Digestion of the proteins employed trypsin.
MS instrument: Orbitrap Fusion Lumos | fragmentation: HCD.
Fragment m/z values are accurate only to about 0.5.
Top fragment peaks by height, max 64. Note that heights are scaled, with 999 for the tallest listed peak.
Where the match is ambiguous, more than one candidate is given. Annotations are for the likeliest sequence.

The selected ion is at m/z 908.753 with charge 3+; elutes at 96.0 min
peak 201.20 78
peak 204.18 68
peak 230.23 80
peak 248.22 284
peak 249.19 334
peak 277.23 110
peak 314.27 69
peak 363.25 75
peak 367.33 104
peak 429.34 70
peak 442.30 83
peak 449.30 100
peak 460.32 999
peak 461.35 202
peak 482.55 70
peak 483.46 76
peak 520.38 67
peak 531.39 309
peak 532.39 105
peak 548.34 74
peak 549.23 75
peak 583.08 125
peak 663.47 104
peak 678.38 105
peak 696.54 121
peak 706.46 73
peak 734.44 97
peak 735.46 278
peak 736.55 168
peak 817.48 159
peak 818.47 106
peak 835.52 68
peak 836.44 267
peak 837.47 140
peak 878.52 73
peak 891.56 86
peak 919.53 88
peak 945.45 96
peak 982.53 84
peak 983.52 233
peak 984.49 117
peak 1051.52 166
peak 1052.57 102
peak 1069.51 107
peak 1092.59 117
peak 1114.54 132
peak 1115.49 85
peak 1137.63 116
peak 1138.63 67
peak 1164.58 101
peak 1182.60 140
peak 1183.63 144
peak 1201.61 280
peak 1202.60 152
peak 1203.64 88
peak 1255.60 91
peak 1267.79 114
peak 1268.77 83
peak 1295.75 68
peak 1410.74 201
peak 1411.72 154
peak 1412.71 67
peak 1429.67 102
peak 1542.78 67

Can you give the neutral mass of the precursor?
Result 2723.237 Da; calc: (m/z − 1.00728) × 3.

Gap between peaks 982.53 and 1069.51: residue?
Measured gap 86.98 versus residue mass 87.03: a match to serine (S).

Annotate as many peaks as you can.
230.23  y2-H2O
248.22  y2
249.19  a2
277.23  b2
363.25  y3
442.30  y4-H2O
449.30  b4
460.32  y4
461.35  y4 M+1
520.38  a5
531.39  y5
532.39  y5 M+1
548.34  b5
663.47  b6
678.38  y6
734.44  b7
735.46  y7
736.55  y7 M+1
817.48  b8-H2O
835.52  b8
836.44  y8
837.47  y8 M+1
982.53  b9
983.52  y9
984.49  y9 M+1
1051.52  b10-H2O
1052.57  b10-H2O M+1
1069.51  b10
1114.54  y10
1115.49  y10 M+1
1164.58  b11-H2O
1182.60  b11
1183.63  y11-H2O
1201.61  y11
1202.60  y11 M+1
1295.75  b12
1410.74  b13
1411.72  b13 M+1
1429.67  y13
1542.78  y14

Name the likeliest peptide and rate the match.
YLGDVDATM(+15.99)SILDISMM(+15.99)TGFAPDTK
Assignment confidence: 95%

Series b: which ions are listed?
b2, b4, b5, b6, b7, b8, b9, b10, b11, b12 and b13.

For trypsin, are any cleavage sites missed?
No missed cleavages.